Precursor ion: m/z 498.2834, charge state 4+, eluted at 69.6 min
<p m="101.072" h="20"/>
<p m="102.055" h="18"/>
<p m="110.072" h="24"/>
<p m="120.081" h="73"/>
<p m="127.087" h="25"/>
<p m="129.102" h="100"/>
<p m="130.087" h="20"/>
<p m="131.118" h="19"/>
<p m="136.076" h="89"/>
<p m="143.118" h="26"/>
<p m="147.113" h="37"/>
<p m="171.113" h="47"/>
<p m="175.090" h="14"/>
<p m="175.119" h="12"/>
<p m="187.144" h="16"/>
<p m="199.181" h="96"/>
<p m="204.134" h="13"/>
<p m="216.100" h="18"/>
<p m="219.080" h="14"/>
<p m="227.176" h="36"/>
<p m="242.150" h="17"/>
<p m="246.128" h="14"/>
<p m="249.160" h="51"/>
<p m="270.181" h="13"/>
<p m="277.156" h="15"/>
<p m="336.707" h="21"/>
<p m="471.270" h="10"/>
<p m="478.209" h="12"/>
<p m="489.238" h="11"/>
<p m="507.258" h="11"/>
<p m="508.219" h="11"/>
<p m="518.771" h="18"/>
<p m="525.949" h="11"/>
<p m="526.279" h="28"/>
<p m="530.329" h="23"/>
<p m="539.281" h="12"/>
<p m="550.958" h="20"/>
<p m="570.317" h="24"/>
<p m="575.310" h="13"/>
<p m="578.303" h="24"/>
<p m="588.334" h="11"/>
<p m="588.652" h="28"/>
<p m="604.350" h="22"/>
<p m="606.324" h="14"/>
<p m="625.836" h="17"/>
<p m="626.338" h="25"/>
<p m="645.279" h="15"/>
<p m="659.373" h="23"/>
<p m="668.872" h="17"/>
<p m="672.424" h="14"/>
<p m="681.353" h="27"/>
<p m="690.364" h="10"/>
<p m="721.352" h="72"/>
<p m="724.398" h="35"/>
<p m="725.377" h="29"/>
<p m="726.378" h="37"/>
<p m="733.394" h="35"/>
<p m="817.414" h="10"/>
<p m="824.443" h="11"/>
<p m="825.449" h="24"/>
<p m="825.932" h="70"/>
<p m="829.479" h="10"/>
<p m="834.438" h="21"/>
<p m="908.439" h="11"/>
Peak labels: 147.113 y1 +K, 604.350 y11++, 668.872 y12++ +E, 733.394 y13++ +E, 825.932 y15++ +GQ, 550.958 y15+++, 588.652 y16+++ +L, 227.176 b2 +LL, 129.102 y1-H2O, 130.087 y1-NH3, 817.414 y15-NH3++, 199.181 a2, 101.072 imm(Q), 102.055 imm(E), 110.072 imm(H)
Candidate sequences:
  LLLGQEEGLRHGLEAQVK (confidence 0.90)
PTMs: none | Species: Mus musculus | Measured neutral mass: 1989.104 Da

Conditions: The sample was sourced from Mus musculus. Sample details: genotype: wild type; health: healthy. Digestion: trypsin. Precursors were fragmented using HCD; instrument: Q Exactive HF-X.